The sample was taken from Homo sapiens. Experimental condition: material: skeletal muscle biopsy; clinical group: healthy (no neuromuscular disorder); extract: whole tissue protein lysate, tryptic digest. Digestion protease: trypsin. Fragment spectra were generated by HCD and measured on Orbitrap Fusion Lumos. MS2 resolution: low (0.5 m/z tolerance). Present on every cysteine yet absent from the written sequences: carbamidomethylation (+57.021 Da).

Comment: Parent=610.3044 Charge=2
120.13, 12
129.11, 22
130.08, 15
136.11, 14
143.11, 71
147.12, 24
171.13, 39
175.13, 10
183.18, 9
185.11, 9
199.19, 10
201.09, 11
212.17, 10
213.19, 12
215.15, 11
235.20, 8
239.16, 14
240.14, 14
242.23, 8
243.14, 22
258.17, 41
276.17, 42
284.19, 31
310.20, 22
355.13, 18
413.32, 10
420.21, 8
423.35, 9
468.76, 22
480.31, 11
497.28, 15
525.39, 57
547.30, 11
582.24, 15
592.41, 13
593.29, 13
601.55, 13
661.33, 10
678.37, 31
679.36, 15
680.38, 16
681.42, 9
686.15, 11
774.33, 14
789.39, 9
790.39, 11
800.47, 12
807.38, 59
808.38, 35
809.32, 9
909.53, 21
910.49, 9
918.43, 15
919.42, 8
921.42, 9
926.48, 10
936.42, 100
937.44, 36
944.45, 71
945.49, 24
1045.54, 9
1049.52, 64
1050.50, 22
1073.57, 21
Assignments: y1-H2O = 129.11, a2 = 143.11, y1 = 147.12, b2 = 171.13, y2-H2O = 258.17, y2 = 276.17, b3 = 284.19, b4 = 413.32, y7²⁺ = 468.76, y8²⁺ = 525.39, y4 = 547.30, parent-H2O²⁺ = 601.55, y5-NH3 = 661.33, y5 = 678.37, y5 M+1 = 679.36, y6-H2O = 789.39, y6-NH3 = 790.39, y6 = 807.38, y6 M+1 = 808.38, y7-H2O = 918.43, b8-H2O = 926.48, y7 = 936.42, y7 M+1 = 937.44, b8 = 944.45, b8 M+1 = 945.49, a9 = 1045.54, y8 = 1049.52, y8 M+1 = 1050.50, b9 = 1073.57
Ranked matches:
  GLLEEMRDEK: 0.99
PTMs: none
Theoretical neutral mass: 1218.5914 Da
Precursor error: +2.3 ppm
Matched intensity: 68%
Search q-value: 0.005
Measured neutral mass: 1218.594 Da
Termini: one end was not made by the enzyme
Residues the ladder does not order: G1-L2, R7-D8